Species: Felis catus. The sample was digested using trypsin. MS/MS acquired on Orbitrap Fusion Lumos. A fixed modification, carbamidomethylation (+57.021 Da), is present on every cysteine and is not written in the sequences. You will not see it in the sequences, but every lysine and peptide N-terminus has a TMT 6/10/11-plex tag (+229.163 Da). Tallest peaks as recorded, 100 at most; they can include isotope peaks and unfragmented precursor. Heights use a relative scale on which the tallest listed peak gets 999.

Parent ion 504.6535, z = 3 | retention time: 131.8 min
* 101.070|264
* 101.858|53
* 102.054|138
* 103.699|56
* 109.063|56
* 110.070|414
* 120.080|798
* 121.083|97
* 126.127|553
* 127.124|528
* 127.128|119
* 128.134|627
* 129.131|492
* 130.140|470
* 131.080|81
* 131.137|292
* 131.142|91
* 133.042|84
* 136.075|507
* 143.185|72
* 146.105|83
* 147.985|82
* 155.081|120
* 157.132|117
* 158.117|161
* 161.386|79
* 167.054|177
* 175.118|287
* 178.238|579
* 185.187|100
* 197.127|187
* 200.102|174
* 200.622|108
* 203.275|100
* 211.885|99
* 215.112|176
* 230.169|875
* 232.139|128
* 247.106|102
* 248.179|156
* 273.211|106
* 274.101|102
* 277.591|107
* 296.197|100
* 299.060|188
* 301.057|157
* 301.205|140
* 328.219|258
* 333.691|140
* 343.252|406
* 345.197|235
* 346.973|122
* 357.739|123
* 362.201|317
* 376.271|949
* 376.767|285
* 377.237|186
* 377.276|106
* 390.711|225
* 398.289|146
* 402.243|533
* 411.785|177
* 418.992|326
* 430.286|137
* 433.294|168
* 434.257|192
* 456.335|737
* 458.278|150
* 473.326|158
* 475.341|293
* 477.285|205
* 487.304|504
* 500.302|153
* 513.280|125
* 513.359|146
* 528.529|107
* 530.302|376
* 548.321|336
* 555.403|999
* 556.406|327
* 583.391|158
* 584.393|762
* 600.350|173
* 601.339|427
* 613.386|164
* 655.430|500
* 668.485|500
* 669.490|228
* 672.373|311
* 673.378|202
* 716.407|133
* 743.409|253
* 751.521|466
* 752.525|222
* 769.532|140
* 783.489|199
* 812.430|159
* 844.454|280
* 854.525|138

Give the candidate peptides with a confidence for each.
IIVLTAAAQGIGR
ID confidence: very strong
Could also be: none close

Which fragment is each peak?
175.118 = y1, 232.139 = y2, 402.243 = y4, 530.302 = y5, 601.339 = y6, 672.373 = y7, 743.409 = y8, 844.454 = y9, 343.252 = b1, 456.335 = b2, 555.403 = b3, 668.485 = b4, 769.532 = b5, 215.112 = y2-NH3, 513.280 = y5-NH3, 751.521 = b5-H2O, 101.070 = immonium Q, 230.169 = whole tag, 126.127 = tag reporter, 127.124 = tag reporter, 127.128 = tag reporter, 128.134 = tag reporter, 129.131 = tag reporter, 130.140 = tag reporter, 131.137 = tag reporter, 131.142 = tag reporter, 556.406 = b3 13C, 669.490 = b4 13C, 673.378 = y7 13C, 752.525 = b5-H2O 13C

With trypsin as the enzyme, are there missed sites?
Missed sites: 0.

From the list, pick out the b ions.
b1, b2, b3, b4 and b5.

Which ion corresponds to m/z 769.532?
The ion observed at m/z 769.532 is b5. It represents the first 5 residues (IIVLT), charge 1+.